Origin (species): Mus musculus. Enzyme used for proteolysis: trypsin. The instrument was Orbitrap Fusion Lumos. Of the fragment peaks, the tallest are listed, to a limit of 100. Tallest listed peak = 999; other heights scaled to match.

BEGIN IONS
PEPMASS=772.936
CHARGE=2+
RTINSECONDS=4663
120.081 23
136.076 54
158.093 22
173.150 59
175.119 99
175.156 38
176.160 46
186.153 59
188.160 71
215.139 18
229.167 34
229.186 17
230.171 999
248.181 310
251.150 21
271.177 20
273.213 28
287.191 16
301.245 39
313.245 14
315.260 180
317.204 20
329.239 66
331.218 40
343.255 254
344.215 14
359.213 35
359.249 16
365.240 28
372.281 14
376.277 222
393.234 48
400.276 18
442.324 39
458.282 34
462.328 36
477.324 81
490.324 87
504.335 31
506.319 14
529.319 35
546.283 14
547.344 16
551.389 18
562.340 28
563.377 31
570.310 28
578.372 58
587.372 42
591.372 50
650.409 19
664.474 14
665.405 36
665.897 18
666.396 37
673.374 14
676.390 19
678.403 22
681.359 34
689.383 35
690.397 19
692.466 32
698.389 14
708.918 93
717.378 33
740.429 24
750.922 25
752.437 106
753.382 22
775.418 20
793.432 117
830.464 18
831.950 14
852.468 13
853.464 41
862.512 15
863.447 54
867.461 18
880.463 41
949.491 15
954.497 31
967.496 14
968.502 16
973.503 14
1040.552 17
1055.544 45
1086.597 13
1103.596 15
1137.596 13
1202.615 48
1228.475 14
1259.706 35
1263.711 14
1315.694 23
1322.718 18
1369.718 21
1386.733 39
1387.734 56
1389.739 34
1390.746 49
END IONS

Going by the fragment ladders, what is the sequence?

The precursor ion (m/z 772.936, charge 2+) has a neutral mass of 1543.857 Da.

Reading the y ions from the C-terminus, with water plus a proton (19.018) as the start:
y1 376.277: +357.259 = K(+229.16)
y2 477.324: +101.047 = T
y3 578.372: +101.048 = T
y4 665.405: +87.033 = S
y5 752.437: +87.032 = S
y6 867.461: +115.024 = D
y7 954.497: +87.036 = S
y8 1055.544: +101.047 = T
y9 1202.615: +147.071 = F
From the last y ion to the intact peptide (MH+): 342.25 = L/I with the terminal +229.16

b series, N-terminal residue first, counted from a proton (1.007):
b1 343.255: +342.248 = L/I with the terminal +229.16
b2 490.324: +147.069 = F
b3 591.372: +101.048 = T
b4 678.403: +87.031 = S
b5 793.432: +115.029 = D
b6 880.463: +87.031 = S
b7 967.496: +87.033 = S
From: last b ion; to: whole peptide (MH+ - H2O); difference: 559.36 = a gap, left open

The peptide that matches is [TMT6plex]-LFTSDSSTTK[TMT6plex], with a calculated mass of 1543.850 Da. The masses do not tell L from I, so that choice is not read from the ladders.

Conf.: 0.99
Interpreted peaks: 120.081 [immonium F]; 230.171 [cleaved tag]; 315.260 [a1]; 343.255 [b1]; 359.249 [y1-NH3]; 376.277 [y1]; 462.328 [a2]; 477.324 [y2]; 490.324 [b2]; 563.377 [a3]; 578.372 [y3]; 591.372 [b3]; 650.409 [a4]; 665.405 [y4]; 678.403 [b4]; 752.437 [y5]; 775.418 [b5-H2O]; 793.432 [b5]; 852.468 [a6]; 867.461 [y6]; 880.463 [b6]; 949.491 [b7-H2O]; 954.497 [y7]; 967.496 [b7]; 968.502 [b7 iso1]; 1055.544 [y8]; 1202.615 [y9]